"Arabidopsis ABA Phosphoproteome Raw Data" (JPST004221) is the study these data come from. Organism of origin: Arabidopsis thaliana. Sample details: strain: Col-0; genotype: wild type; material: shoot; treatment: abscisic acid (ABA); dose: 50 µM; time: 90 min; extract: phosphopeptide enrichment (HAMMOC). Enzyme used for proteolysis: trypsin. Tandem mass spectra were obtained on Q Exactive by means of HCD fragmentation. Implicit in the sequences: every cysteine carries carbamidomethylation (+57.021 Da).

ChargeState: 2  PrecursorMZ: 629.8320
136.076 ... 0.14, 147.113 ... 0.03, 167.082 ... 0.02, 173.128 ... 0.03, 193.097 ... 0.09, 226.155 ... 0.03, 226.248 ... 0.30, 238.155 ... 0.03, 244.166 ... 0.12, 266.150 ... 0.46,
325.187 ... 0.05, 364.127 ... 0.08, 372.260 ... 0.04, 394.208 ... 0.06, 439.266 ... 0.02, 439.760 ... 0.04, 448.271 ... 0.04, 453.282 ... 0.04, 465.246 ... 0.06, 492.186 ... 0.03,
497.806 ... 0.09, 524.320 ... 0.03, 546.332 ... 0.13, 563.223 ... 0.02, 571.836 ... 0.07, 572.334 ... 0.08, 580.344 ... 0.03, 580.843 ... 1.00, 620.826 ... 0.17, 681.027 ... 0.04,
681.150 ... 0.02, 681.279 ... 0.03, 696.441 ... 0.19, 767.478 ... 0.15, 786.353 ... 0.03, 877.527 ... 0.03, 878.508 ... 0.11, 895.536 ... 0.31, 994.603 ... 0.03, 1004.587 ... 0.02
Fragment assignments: y1 +K at 147.113, y2 +P at 244.166, y3 +K at 372.260, y6 +PVQ at 696.441, y7 +A at 767.478, y8 +Q at 895.536, y8++ at 448.271, y9 +V at 994.603, y9++ at 497.806, y10++ +P at 546.332, b3 +S[Phospho]PV at 364.127, b4 +Q at 492.186, b5 +A at 563.223, y2-H2O at 226.155, y8-NH3 at 878.508, y8-NH3++ at 439.760, b2-H3PO4 at 167.082, b3-H3PO4 at 266.150, b4-H3PO4 at 394.208, b5-H3PO4 at 465.246, parent-H3PO4++ at 580.843, parent-H2O++ at 620.826, internal-PVQ at 325.187, internal-PVQK at 453.282
Proposed peptide: S[Phospho]PVQAPVQKPK
Confidence: confident
Other candidates: none in contention
Modified residues: phosphorylation on S1 | Molecular formula: C53H92N15O18P | Theoretical neutral mass: 1257.6482 Da | Error: +1.0 ppm | Bonds covered: 8 of 10 | Order not fixed by the main ion series: P6-Q8